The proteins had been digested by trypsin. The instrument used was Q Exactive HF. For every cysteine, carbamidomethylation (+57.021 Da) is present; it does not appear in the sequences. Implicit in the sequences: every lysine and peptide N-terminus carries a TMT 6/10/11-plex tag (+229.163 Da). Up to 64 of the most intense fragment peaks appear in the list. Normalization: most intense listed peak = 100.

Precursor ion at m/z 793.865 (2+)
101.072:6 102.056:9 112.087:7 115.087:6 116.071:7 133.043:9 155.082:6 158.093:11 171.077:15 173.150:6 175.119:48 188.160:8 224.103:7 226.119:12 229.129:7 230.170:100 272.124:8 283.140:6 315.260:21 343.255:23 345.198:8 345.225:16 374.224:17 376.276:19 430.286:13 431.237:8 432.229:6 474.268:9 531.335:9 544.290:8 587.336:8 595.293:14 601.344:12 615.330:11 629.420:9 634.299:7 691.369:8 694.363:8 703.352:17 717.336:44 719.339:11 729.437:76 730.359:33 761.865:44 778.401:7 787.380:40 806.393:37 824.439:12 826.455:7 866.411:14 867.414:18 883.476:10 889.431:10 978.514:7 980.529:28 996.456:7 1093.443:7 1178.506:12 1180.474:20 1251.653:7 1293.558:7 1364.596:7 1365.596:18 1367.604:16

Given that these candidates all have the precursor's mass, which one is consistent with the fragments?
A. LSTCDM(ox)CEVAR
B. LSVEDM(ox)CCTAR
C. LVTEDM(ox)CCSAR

Which one? A, LSTCDM(ox)CEVAR.

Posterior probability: 0.99
Peak identities: immonium E at 102.056; immonium R-NH3 at 112.087; immonium C(cam) at 133.043; y1-NH3 at 158.093; y1 at 175.119; y2-NH3 at 229.129; cleaved tag at 230.170; a1 at 315.260; b1 at 343.255; y3 at 345.225; b2 at 430.286; y4 at 474.268; b3 at 531.335; y5 at 634.299; b4 at 691.369; y6-CH4SO at 717.336; prec-CH4SO²⁺ at 761.865; a5 at 778.401; b5 at 806.393; b6-CH4SO at 889.431; y9-CH4SO at 1093.443; b8-CH4SO at 1178.506; y10-CH4SO at 1180.474